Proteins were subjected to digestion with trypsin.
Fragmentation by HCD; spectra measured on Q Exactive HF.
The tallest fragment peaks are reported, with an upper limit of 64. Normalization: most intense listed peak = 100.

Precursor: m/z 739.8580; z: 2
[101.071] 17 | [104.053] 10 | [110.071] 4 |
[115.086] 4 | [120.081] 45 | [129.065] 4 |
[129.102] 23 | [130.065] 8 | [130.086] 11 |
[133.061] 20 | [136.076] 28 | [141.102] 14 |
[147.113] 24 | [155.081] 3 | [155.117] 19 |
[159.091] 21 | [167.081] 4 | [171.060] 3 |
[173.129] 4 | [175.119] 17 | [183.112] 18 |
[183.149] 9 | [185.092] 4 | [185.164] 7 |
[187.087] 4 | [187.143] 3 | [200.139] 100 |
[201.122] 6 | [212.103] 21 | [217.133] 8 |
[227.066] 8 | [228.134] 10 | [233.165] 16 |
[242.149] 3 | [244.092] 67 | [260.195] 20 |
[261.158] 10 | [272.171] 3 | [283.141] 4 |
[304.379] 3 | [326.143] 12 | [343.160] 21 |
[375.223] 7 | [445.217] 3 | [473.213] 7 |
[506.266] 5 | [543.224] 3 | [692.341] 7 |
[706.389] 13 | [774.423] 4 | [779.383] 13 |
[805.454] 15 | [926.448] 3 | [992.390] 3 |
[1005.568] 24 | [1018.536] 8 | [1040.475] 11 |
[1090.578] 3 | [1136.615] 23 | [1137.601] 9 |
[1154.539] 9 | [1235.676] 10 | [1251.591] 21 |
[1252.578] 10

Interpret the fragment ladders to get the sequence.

The precursor, m/z 739.8580 with charge state 2+, has neutral mass 1477.701 Da.

From a start of water plus a proton (19.018), the y ions read from the C-terminal end:
y1 147.113: +128.095 = K
y2 260.195: +113.082 = L/I
y3 375.223: +115.028 = D
y4 506.266: +131.043 = M
y5 692.341: +186.075 = W
y6 779.383: +87.042 = S
y7 926.448: +147.065 = F
y8 1040.475: +114.027 = N
The whole peptide (MH+) lies 438.23 above the last y ion, matching a gap (residues unknown)

What the steps support is [438.23 Da]NFSWMDLK; they leave the rest open. L stands for leucine or isoleucine, which have the same mass.

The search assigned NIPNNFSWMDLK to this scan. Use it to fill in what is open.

NIPN weighs 438.223, for the gap of 438.23.
The whole peptide comes to 1477.702 Da, against 1477.701 measured.

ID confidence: secure
Fragment matches: {"M immonium": 104.053, "F immonium": 120.081, "y1-18": 129.102, "y1-17": 130.086, "y1": 147.113, "W immonium": 159.091, "a2": 200.139, "b2": 228.134, "y2": 260.195, "internal-PNN": 326.143, "y3": 375.223, "internal-PNNF": 473.213, "y4": 506.266, "y5": 692.341, "y6": 779.383, "y7": 926.448, "y8": 1040.475, "y9": 1154.539, "y10": 1251.591}